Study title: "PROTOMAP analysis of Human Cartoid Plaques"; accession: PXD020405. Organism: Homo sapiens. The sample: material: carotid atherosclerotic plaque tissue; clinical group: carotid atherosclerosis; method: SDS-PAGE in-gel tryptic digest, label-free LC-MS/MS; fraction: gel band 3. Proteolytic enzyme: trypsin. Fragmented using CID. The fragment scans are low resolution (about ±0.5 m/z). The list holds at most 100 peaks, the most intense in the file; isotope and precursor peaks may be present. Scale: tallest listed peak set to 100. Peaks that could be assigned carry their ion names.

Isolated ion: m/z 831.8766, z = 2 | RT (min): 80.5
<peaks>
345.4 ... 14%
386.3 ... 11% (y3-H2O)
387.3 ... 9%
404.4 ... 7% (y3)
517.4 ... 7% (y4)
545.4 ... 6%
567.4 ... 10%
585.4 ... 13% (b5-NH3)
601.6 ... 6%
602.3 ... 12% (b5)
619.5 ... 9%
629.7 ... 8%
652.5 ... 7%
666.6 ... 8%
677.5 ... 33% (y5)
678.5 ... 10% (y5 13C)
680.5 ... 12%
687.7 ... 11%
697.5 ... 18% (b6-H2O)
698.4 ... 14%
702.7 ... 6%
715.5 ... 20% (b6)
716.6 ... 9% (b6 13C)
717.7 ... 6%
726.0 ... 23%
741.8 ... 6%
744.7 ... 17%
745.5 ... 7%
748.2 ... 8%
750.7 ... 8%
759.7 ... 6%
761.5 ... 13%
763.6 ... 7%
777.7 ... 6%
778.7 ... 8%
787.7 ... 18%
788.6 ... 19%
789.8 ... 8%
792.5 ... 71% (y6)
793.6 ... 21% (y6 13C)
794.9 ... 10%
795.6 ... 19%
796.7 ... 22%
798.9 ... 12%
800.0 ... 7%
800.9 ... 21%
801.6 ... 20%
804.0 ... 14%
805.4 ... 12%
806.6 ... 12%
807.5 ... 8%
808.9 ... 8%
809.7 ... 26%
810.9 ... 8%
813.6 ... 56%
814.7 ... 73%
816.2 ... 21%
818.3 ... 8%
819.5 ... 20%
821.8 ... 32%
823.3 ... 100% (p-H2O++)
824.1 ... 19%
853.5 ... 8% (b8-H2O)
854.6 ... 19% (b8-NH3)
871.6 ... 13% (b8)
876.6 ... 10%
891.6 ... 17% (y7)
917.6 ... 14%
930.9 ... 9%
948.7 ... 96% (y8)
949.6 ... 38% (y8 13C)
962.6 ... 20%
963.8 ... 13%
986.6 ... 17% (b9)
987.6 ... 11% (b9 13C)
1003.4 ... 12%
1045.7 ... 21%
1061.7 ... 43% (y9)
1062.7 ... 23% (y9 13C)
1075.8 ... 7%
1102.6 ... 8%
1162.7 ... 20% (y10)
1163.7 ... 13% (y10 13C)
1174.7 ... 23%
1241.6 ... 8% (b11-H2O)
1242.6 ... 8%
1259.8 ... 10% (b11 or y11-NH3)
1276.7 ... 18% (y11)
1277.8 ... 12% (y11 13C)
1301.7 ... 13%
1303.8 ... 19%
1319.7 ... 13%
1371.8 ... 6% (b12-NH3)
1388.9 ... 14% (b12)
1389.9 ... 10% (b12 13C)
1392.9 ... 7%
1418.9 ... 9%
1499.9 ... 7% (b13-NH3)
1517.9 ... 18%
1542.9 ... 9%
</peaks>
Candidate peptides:
1) C(pam)PDNTLGVDC(cam)IEQK, 0.90
Modifications: propionamide on C1 and carbamidomethylation on C10; Monoisotopic mass: 1661.7389 Da; Error: -0.2 ppm; Matched intensity: 44%; Bonds covered: 10 of 13; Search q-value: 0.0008; From protein: Nidogen-1 (NID1, P14543); Organism: Homo sapiens; Neutral mass: 1661.739 Da